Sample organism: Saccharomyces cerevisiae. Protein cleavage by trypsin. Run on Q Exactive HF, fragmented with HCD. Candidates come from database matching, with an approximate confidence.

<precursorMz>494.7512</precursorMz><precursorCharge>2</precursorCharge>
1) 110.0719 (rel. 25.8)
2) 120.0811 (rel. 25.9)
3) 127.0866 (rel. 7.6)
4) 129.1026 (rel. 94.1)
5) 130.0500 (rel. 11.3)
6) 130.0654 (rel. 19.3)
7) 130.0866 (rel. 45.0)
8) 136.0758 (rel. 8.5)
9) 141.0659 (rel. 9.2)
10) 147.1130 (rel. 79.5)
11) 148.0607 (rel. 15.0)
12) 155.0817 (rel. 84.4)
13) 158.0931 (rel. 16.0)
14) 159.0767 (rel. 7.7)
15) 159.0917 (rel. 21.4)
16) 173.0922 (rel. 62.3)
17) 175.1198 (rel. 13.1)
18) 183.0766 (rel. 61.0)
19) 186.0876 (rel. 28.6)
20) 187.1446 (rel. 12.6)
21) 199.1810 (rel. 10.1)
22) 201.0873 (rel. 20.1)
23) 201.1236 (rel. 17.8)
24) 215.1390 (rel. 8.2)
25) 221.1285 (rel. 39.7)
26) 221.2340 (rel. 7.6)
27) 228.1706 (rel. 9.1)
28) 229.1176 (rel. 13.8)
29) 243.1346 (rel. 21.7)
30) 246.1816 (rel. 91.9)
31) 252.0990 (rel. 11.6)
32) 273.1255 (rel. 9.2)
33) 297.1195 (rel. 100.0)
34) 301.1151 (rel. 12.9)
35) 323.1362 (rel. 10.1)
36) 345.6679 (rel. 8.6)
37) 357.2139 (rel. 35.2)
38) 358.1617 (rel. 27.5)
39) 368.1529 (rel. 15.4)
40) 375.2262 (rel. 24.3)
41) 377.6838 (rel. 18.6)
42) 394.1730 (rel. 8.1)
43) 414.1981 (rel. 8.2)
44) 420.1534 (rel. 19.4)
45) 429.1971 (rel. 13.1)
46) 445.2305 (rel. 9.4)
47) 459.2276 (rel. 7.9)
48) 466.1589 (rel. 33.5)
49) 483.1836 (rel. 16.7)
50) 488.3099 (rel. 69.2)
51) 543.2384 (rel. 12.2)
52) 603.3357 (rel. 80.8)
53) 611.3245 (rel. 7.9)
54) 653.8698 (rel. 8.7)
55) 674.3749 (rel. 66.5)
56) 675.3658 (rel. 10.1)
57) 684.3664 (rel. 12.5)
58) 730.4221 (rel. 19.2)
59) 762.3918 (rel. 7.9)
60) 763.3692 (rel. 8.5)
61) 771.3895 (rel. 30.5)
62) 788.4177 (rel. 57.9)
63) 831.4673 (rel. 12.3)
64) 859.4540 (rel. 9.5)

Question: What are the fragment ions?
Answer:
147.1130 y1 +K
246.1816 y2 +V
375.2262 y3 +E
488.3099 y4 +L
603.3357 y5 +D
674.3749 y6 +A
788.4177 y7 +N
859.4540 y8 +A
201.0873 b2 +EA
129.1026 y1-H2O
130.0866 y1-NH3
228.1706 y2-H2O
357.2139 y3-H2O
771.3895 y7-NH3
183.0766 b2-H2O
297.1195 b3-H2O
368.1529 b4-H2O
483.1836 b5-H2O
173.0922 a2
158.0931 int(AN-CO)
186.0876 int(AN)
201.1236 int(DL-CO)
215.1390 int(LE-CO)
229.1176 int(DL)
243.1346 int(LE)
301.1151 int(NAD)
358.1617 int(DLE)
414.1981 int(NADL)
429.1971 int(ADLE)

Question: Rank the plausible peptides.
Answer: EANADLEVK
Est. probability: 99%
Close rivals: none

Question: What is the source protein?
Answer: Keratin, type I cytoskeletal 14 (KRT14, P02533, Homo sapiens), residues 138 to 146 (shared; other genes: 1).

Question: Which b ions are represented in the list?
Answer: b2.

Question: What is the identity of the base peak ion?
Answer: The annotation at m/z 297.1195 is b3-H2O, which stands for the first 3 residues (EAN), charge 1+ after loss of water.

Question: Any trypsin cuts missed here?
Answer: There are none.